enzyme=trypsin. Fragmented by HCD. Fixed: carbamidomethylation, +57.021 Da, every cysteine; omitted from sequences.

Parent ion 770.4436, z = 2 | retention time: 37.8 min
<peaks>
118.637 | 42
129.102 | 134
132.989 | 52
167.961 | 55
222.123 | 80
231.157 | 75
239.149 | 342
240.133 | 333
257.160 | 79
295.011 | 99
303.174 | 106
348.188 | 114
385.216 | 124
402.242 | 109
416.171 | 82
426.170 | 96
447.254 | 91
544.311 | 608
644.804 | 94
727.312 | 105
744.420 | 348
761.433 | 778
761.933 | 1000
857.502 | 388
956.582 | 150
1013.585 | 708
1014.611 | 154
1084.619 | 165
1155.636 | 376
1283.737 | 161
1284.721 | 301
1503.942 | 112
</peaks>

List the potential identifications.
QKQAAGVISLPVGGSK
Est. probability: 99%
Runners-up: none close

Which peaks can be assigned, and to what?
348.188	y4
447.254	y5
544.311	y6
744.420	y8
857.502	y9
956.582	y10
1013.585	y11
1084.619	y12
1283.737	y14
257.160	b2
385.216	b3
129.102	y1-H2O
239.149	b2-H2O
240.133	b2-NH3
761.433	precursor-H2O^2+
761.933	precursor-NH3^2+